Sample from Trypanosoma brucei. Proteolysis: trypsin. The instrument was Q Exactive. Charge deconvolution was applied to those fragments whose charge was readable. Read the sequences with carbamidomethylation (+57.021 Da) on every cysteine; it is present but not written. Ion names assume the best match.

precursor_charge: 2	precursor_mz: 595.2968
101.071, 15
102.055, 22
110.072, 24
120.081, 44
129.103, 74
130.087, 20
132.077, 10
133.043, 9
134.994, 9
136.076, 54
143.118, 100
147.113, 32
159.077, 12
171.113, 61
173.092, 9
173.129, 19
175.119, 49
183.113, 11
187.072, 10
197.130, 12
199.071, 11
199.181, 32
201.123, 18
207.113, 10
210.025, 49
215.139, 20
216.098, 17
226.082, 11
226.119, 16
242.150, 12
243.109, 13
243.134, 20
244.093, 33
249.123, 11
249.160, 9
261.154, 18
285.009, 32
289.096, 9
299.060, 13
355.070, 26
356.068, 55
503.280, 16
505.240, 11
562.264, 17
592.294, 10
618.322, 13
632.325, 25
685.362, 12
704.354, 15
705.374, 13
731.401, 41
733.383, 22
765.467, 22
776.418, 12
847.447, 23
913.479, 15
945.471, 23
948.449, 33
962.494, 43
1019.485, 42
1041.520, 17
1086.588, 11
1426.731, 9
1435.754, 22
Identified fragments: immonium E at 102.055; y(1)-H2O at 129.103; y(1)-NH3 at 130.087; immonium C(cam) at 133.043; a(2) at 143.118; y(1) at 147.113; b(2) at 171.113; b(3) at 242.150; y(2) at 261.154; int(AGC) at 289.096; y(4) at 503.280; y(5) at 632.325; y(6) at 731.401; y(8) at 948.449; y(9) at 1019.485
Call: GIAGCVEELNK
ID confidence: 99%
Modified residues: only the fixed ones; Calculated monoisotopic mass: 1188.5809 Da; Precursor error: -1.5 ppm; Matched intensity: 34%; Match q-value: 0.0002; Protein match: Uncharacterized protein (Tb10.61.0160, Q387Q4); Precursor neutral mass: 1188.579 Da; Residues the ladder does not order: G1-I2, G4-C5, E8-L9